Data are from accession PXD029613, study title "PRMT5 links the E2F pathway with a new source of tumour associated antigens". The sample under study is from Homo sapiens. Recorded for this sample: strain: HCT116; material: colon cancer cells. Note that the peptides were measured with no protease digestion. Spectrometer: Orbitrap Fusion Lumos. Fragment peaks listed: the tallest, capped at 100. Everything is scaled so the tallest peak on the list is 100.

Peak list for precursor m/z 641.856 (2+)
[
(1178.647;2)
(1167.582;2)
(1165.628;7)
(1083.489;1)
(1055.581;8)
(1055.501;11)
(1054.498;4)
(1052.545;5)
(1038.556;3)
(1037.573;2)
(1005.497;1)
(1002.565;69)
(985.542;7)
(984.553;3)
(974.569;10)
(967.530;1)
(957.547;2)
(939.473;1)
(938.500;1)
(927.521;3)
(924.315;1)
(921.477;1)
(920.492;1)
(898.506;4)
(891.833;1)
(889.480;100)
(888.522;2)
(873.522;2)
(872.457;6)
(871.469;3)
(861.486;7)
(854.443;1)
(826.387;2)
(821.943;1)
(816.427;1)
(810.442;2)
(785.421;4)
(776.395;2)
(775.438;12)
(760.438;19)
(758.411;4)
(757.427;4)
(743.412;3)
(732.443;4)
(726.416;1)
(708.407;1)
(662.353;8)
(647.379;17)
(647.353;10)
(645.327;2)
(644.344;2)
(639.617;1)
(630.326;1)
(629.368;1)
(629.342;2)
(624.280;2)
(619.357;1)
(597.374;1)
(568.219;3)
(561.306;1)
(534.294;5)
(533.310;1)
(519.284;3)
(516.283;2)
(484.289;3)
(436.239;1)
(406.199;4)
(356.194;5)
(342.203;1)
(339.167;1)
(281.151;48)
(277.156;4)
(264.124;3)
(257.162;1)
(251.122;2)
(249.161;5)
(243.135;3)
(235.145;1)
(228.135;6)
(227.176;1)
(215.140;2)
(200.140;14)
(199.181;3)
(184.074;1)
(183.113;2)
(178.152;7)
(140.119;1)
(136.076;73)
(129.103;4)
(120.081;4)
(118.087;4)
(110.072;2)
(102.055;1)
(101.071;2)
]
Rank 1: NLQKYIEIYV
Confidence in the match: 99%
PTMs: none | Matched intensity: 75% | Bonds covered: 8 of 9 | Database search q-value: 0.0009 | Taxon: Homo sapiens | Order not shown by the fragments: N1-L2
Identified fragments:
101.071	imm Q
102.055	imm E
118.087	y(1)
136.076	imm Y
200.140	a(2)
215.140	int IE-CO
228.135	b(2)
243.135	int IE
249.161	int YI-CO
257.162	int QK
277.156	int YI
281.151	y(2)
339.167	b(3)-NH3
356.194	b(3)
406.199	int YIE
436.239	b(7)-H2O^2+
484.289	b(4)
519.284	y(8)-H2O^2+
533.310	int LQKY
534.294	int KYIE
619.357	a(5)
629.342	b(5)-H2O
630.326	b(5)-NH3
647.353	b(5)
732.443	a(6)
743.412	b(6)-NH3
760.438	b(6)
861.486	a(7)
871.469	b(7)-H2O
872.457	b(7)-NH3
889.480	b(7)
927.521	y(7)
974.569	a(8)
984.553	b(8)-H2O
985.542	b(8)-NH3
1002.565	b(8)
1037.573	y(8)-H2O
1038.556	y(8)-NH3
1055.581	y(8)
1165.628	b(9)